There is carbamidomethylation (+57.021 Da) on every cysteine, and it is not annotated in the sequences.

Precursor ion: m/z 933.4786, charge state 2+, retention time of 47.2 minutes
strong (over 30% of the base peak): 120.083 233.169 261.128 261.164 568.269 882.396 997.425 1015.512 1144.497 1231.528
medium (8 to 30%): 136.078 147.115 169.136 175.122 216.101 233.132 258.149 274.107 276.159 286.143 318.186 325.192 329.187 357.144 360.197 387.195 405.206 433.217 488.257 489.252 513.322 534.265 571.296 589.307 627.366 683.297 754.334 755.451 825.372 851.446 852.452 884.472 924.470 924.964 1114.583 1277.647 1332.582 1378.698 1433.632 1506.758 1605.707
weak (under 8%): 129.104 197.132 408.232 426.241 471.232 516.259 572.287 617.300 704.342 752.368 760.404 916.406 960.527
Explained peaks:
- immonium Y, 136.078
- y1, 175.122
- a2, 233.132
- b2, 261.128
- int. PVQ, 325.192
- int. VQT, 329.187
- b3, 360.197
- int. PVQT, 426.241
- b4-NH3, 471.232
- b4, 488.257
- y5, 513.322
- b5-H2O, 571.296
- b5, 589.307
- y6, 627.366
- b6, 752.368
- b7, 851.446
- b7 iso1, 852.452
- y8, 884.472
- p-H2O²⁺, 924.470
- p-NH3²⁺, 924.964
- y9, 1015.512
- y10, 1114.583
- y11, 1277.647
- y12, 1378.698
- y13, 1506.758
Best match: YPVQTYVMEQNPGAIR, probability 99%
Modifications: none | Molecular formula: C83H128N22O25S | Calculated monoisotopic mass: 1864.9142 Da | Intensity explained: 37% | Bonds covered: 10 of 15 | Measured neutral mass: 1864.943 Da | Order taken from the database: Y1-P2, E9-Q10, P12-I15

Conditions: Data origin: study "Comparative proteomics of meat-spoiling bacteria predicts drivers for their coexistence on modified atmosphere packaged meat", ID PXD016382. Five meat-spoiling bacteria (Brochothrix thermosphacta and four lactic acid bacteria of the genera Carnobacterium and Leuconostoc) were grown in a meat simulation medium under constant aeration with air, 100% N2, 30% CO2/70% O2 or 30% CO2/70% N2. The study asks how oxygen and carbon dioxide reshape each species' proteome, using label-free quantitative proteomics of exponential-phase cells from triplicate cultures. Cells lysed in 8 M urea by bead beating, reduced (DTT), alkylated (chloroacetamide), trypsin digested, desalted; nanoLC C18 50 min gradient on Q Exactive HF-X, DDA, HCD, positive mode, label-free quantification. Conditions of this sample: material: bacterial cells; medium: meat simulation medium; time: exponential growth phase. Protease: trypsin. Fragmentation by HCD; spectra measured on Q Exactive HF-X.